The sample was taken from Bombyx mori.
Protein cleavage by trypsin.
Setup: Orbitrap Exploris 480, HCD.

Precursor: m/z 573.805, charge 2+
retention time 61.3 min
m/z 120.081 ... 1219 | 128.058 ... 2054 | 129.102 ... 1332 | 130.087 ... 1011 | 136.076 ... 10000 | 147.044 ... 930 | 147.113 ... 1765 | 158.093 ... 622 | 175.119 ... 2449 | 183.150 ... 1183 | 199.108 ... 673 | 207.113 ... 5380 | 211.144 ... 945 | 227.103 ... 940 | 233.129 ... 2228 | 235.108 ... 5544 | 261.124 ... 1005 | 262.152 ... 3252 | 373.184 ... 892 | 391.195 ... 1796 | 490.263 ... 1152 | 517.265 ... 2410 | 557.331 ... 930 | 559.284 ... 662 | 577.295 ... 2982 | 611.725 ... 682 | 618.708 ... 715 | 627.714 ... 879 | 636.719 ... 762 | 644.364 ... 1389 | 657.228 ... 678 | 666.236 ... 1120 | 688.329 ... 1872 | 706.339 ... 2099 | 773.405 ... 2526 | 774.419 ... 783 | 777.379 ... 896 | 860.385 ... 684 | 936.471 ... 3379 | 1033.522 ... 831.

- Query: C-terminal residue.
  Lysine, K.

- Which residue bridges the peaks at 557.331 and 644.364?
  The spacing of 87.033 matches serine (S), whose residue mass is 87.032.

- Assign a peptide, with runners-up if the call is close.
  LPYESPEAIK
Match probability: 99%

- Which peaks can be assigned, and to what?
  147.11: y1
557.33: y5
644.36: y6
773.41: y7
936.47: y8
1033.52: y9
517.27: y9²⁺
211.14: b2
129.10: y1-H2O
130.09: y1-NH3
183.15: a2
136.08: imm(Y)

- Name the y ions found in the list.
  y1, y5, y6, y7, y8 and y9.